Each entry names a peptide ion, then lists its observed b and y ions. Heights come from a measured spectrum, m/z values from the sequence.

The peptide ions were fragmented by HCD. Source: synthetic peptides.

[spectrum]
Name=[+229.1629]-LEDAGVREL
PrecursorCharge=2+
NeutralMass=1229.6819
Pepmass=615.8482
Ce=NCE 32
peak_mz|I(rel)|ion
132.102|2|y1
261.145|2|y2
343.254|11|b1
417.246|2|y3
472.297|11|b2
485.780|29|b7++
550.301|18|b8++
573.336|3|y5
587.324|100|b3
644.373|98|y6
658.361|6|b4
715.382|16|b5
759.400|9|y7
814.451|14|b6
888.442|9|y8

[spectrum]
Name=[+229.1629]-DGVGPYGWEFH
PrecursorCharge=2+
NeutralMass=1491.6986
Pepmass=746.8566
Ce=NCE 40
peak_mz|I(rel)|ion
156.077|100|y1
303.145|22|y2
345.197|13|b1
402.219|16|b2
432.188|3|y3
501.287|24|b3
558.308|34|b4
618.267|1|y4
655.361|4|b5
818.425|13|b6
875.446|31|b7
1061.525|9|b8
1190.568|8|b9

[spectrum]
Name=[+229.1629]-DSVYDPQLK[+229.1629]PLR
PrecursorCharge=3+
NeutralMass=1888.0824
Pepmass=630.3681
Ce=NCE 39
peak_mz|I(rel)|ion
175.119|12|y1
345.197|11|b1
371.760|1|y4++
385.256|8|y3
428.303|2|y5++
432.229|13|b2
492.332|2|y6++
531.298|15|b3
540.858|100|y7++
694.361|7|b4
742.514|2|y4
752.924|2|b9++
809.388|45|b5
855.598|3|y5
983.656|1|y6
1080.709|4|y7

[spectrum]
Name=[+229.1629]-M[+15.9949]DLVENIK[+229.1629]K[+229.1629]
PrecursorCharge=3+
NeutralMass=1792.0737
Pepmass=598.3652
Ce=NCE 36
peak_mz|I(rel)|ion
367.270|25|y2++
376.276|100|y1
423.812|25|y3++
480.834|100|y4++
492.233|25|b2
545.355|50|y5++
594.889|50|y6++
651.431|100|y7++
708.945|75|y8++
733.534|25|y2

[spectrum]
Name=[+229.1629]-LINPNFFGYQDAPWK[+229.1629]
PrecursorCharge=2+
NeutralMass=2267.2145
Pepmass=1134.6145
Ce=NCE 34
peak_mz|I(rel)|ion
343.254|69|b1
376.276|44|y1
456.338|62|b2
562.355|10|y2
570.381|77|b3
659.408|85|y3
730.445|100|y4
781.477|16|b5
845.472|11|y5
849.927|5|y12++
928.545|17|b6
973.530|14|y6
1075.614|14|b7
1132.635|6|b8
1136.594|4|y7
1193.615|16|y8
1295.699|10|b9
1340.684|14|y9
1487.752|7|y10
1538.784|23|b11
1609.821|12|b12
1698.848|15|y12

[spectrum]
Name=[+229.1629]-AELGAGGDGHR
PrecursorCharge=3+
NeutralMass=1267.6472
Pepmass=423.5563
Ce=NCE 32
peak_mz|I(rel)|ion
156.593|1|y2++
175.119|15|y1
185.103|9|y3++
242.617|7|y4++
271.128|14|y5++
299.638|30|y6++
301.207|8|b1
312.178|4|y2
335.157|8|y7++
363.668|2|y8++
369.199|40|y3
430.250|73|b2
484.226|12|y4
541.248|20|y5
543.334|22|b3
598.269|64|y6
600.355|100|b4
669.306|11|y7
671.393|11|b5
726.328|13|y8
728.414|3|b6
900.462|1|b8

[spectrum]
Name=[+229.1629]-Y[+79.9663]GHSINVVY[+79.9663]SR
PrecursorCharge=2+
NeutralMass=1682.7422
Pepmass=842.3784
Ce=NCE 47
peak_mz|I(rel)|ion
175.119|100|y1
262.151|40|y2
434.202|21|b5++
473.200|72|b1
491.223|82|b6++
505.181|32|y3
509.242|16|y8++
530.221|42|b2
540.758|11|b7++
604.249|25|y4
667.280|48|b3
703.317|20|y5
754.312|20|b4
755.323|5|b10++
817.360|18|y6
930.444|10|y7
981.439|24|b6
1017.477|14|y8
1080.508|4|b7
1211.557|4|y10